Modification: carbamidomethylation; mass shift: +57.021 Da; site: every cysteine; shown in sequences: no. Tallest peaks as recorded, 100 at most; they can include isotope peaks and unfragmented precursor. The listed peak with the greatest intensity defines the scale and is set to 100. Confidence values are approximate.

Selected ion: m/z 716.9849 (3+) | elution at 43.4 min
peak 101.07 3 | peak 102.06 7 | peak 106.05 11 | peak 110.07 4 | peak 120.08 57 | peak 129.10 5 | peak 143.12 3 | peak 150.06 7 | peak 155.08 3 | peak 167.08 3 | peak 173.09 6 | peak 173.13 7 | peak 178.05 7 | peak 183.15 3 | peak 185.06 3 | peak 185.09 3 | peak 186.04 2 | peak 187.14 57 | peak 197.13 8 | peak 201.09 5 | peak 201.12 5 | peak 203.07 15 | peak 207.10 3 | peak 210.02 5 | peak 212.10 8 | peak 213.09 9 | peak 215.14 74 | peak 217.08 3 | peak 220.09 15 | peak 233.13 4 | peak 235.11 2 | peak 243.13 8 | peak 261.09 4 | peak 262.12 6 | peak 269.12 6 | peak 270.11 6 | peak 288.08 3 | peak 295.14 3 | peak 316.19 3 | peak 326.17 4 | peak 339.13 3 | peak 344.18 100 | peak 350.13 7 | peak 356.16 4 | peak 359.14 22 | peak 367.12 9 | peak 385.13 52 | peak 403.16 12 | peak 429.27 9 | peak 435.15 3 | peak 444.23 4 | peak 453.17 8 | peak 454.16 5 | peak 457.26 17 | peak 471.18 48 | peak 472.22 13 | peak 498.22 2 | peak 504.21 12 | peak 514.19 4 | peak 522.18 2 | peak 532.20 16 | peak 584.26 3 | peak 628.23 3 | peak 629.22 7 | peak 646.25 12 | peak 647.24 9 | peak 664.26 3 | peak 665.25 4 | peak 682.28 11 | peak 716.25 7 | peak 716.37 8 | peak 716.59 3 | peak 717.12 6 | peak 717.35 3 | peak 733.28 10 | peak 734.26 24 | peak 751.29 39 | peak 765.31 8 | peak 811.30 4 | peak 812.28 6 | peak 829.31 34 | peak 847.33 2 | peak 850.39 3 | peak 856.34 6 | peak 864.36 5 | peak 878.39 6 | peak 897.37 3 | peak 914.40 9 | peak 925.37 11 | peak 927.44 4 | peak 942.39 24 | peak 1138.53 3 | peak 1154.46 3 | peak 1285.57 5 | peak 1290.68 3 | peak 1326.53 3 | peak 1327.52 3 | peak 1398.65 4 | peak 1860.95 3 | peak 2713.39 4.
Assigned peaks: {"106.05": "y1", "220.09": "y2", "751.29": "y7", "864.36": "y8", "215.14": "b2", "344.18": "b3", "457.26": "b4", "927.44": "b9", "1138.53": "b11", "1285.57": "b12", "1398.65": "b13", "203.07": "y2-NH3", "350.13": "y3-NH3", "522.18": "y5-NH3", "733.28": "y7-H2O", "734.26": "y7-NH3", "197.13": "b2-H2O", "326.17": "b3-H2O", "187.14": "a2", "316.19": "a3", "429.27": "a4", "155.08": "internal PG", "185.09": "internal DP-CO", "212.10": "internal PN", "213.09": "internal DP", "243.13": "internal LE", "262.12": "internal FN", "269.12": "internal PGN", "270.11": "internal PDG", "288.08": "internal DGD", "356.16": "internal PGNS", "359.14": "internal PNM[+15.9949]", "385.13": "internal PDGD", "435.15": "internal DGDF", "471.18": "internal PGNSD", "472.22": "internal PNM[+15.9949]I", "532.20": "internal PDGDF", "646.25": "internal PDGDFN", "102.06": "imm. E", "120.08": "imm. F"}
Candidate peptides:
1. TLEIPGNSDPNM[+15.9949]IPDGDFNS (very likely)
Modified residues: oxidation on M12
Formula: C90H137N23O36S
Calculated monoisotopic mass: 2147.9317 Da
Precursor mass error: +0.5 ppm
Bond coverage: 9 of 19
Residues the ladder does not order: T1-L2, P5-D9, P10-N11, P14-F18

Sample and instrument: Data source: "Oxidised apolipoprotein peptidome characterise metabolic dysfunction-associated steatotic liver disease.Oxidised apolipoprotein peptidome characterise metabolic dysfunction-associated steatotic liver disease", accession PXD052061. In terms of species, the sample is from Homo sapiens. Sample conditions: material: serum. Protease digestion: not performed. Instrument for these spectra: Q Exactive.